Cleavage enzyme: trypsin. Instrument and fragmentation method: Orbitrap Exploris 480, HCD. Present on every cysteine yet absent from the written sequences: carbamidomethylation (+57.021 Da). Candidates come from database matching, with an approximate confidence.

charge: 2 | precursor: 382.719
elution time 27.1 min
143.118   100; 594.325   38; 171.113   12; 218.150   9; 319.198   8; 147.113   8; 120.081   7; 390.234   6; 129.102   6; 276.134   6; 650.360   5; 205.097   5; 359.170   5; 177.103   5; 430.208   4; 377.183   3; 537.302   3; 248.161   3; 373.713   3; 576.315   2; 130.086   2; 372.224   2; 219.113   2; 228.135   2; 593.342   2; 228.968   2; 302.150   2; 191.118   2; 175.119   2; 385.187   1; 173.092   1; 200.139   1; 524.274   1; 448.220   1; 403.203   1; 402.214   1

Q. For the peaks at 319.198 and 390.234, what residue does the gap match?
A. The step is 71.036; alanine (A) has residue mass 71.037 and matches it.

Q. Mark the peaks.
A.
m/z 147.113: y1 +K
m/z 218.150: y2 +A
m/z 319.198: y3 +T
m/z 390.234: y4 +A
m/z 537.302: y5 +F
m/z 594.325: y6 +G
m/z 171.113: b2 +GI
m/z 228.135: b3 +G
m/z 129.102: y1-H2O
m/z 130.086: y1-NH3
m/z 372.224: y4-H2O
m/z 576.315: y6-H2O
m/z 143.118: a2
m/z 200.139: a3
m/z 373.713: parent-H2O++
m/z 173.092: internal-AT
m/z 177.103: internal-GF-CO
m/z 191.118: internal-FA-CO
m/z 205.097: internal-GF
m/z 219.113: internal-FA
m/z 276.134: internal-GFA
m/z 377.183: internal-GFAT
m/z 120.081: imm(F)

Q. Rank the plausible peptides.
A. GIGFATAK (99%)

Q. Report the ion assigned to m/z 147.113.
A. The ion y1 accounts for m/z 147.113: the last residue (K), charge 1+.